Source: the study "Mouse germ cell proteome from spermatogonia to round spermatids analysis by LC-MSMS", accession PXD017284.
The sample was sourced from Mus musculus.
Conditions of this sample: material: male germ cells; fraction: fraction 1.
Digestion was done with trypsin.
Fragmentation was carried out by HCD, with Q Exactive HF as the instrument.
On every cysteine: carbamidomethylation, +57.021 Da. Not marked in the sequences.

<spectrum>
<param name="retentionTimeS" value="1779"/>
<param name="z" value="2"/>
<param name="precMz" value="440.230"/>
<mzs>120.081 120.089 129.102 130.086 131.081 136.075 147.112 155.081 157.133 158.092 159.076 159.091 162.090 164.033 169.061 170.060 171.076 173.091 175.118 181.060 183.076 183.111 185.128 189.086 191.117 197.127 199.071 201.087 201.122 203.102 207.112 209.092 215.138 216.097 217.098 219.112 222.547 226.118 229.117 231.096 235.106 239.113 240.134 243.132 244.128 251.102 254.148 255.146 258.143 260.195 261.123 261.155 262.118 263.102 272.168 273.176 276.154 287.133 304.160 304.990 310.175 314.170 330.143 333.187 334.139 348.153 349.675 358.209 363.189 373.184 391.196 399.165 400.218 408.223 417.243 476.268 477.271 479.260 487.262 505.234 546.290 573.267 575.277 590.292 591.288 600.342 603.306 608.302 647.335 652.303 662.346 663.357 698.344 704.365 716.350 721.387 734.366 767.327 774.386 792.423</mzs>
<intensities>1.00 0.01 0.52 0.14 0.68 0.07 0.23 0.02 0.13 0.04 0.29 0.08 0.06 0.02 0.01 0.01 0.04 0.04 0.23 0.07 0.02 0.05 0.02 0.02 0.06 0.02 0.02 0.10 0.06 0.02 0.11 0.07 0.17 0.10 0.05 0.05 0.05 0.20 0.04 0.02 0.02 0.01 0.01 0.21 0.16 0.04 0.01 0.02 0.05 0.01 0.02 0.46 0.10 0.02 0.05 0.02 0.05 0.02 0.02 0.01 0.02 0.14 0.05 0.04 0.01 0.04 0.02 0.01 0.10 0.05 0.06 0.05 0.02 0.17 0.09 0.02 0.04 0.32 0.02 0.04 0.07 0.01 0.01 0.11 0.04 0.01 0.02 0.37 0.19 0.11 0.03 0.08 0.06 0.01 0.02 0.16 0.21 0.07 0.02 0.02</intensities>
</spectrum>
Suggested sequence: SAIEAFNK, 99%
Molecular formula: C39H62N10O13
Explained intensity: 64%
Cleavages seen: 7 of 7
Protein: Signal recognition particle subunit SRP68 (Srp68, Q8BMA6)
Protein's organism: Mus musculus
Neutral mass: 878.445 Da
Order taken from the database: none
Explained peaks: 120.081 Imm-F, 131.081 a2+, 129.102 y1-H2O+, 261.155 y2+, 608.302 y5+, 479.260 y4+, 159.076 b2+, 147.112 y1+, 243.132 int. IE, 215.138 int. IE-CO, 408.223 y3+, 721.387 y6+, 244.128 y2-NH3+, 130.086 y1-NH3+, 314.170 int. AIE, 157.133 int. AI-CO, 590.292 y5-H2O+, 201.087 int. EA, 262.118 int. FN, 191.117 int. AF-CO, 391.196 y3-NH3+, 330.143 int. EAF-H2O, 219.112 int. AF, 173.091 int. EA-CO, 348.153 int. EAF, 183.076 int. EA-H2O, 185.128 int. AI, 792.423 y7+, 240.134 y4++, 704.365 y6-NH3+, 254.148 b3-H2O+
Probably mixed in: FSTELER (2+, m/z 441.22): 175.118 y1+, 235.106 b2+, 304.160 y2+, 417.243 y3+, 546.290 y4+, 647.335 y5+, 734.366 y6+